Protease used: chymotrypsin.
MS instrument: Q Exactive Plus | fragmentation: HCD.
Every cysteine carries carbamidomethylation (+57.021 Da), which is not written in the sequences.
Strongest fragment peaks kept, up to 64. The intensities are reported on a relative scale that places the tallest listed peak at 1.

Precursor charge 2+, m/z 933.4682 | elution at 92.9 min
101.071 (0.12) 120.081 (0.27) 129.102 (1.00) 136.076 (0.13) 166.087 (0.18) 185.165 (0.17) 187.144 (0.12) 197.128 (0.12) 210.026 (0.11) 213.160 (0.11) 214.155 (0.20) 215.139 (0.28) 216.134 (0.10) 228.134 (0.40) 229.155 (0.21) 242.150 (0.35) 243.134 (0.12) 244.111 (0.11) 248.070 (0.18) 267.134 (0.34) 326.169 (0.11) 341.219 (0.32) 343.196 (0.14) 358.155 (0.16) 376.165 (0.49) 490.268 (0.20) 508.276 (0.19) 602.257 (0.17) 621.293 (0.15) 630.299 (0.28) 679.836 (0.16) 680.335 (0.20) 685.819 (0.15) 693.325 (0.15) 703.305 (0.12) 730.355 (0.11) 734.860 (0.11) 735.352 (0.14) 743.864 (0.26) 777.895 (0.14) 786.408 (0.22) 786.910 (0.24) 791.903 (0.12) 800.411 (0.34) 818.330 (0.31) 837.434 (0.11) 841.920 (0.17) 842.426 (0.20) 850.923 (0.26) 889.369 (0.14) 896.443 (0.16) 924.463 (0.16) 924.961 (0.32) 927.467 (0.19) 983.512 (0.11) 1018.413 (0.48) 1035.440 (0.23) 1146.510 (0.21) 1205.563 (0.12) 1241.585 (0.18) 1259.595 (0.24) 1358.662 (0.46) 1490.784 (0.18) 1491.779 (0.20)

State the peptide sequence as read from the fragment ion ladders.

With a charge of 2+, the precursor at m/z 933.4682 amounts to 1864.922 Da as a neutral molecule.

y ladder as read from the C-terminus, with water plus a proton (19.018) as the base:
y1 166.087: +147.069 = F
y2 267.134: +101.047 = T
y4 508.276: +241.142 = a gap that may be L/I + Q (this step gives no order)
y ion 1490.784: +982.508 = unidentified residues
Delta mass, final y ion to intact peptide (MH+): 375.15 = unidentified residues

b-ion ladder, read starting at the N-terminus, from a single proton (1.007):
b2 216.134: +215.127 = a gap that may be K + S (this step gives no order)
b3 376.165: +160.031 = C(+57.02)
b5 602.257: +226.092 = a gap that may be E + P (this step gives no order)
b6 703.305: +101.048 = T
b7 818.330: +115.025 = D
b8 889.369: +71.039 = A
b9 1018.413: +129.044 = E
b10 1146.510: +128.097 = K
b11 1259.595: +113.085 = L/I
b12 1358.662: +99.067 = V

These steps get as far as [gap 215.127]C[gap 226.092]TDAEKLV[gap 241.142]TF, leaving the gaps open. I and L are not distinguished.

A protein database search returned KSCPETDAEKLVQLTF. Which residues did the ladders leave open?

The gap of 215.127 is KS, calculated 215.127.
The gap of 226.092 is PE, calculated 226.095.
The gap of 241.142 is QL, calculated 241.143.
The whole peptide comes to 1864.924 Da, against 1864.922 measured.

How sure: 99%
Peak identities:
ion	m/z
imm. Q	101.071
imm. F	120.081
y1	166.087
int LV-CO	185.165
int LT-CO	187.144
int LT-H2O	197.128
int LV	213.160
int QL-CO	214.155
int LT	215.139
b2	216.134
int VQ	228.134
int QL	242.150
int SC	248.070
y2	267.134
int LVQ	341.219
int QLT	343.196
b3-H2O	358.155
b3	376.165
y4-H2O	490.268
y4	508.276
b5	602.257
b11-H2O²⁺	621.293
b11²⁺	630.299
b12²⁺	679.836
b12²⁺+i	680.335
b6	703.305
b13-H2O²⁺	734.860
b13-NH3²⁺	735.352
b13²⁺	743.864
b14-NH3²⁺	791.903
b14²⁺	800.411
b7	818.330
b15-H2O²⁺	841.920
b15-NH3²⁺	842.426
b15²⁺	850.923
b8	889.369
precursor-H2O²⁺	924.463
precursor-NH3²⁺	924.961
b9	1018.413
b10	1146.510
b11-H2O	1241.585
b11	1259.595
b12	1358.662
y13	1490.784
y13+i	1491.779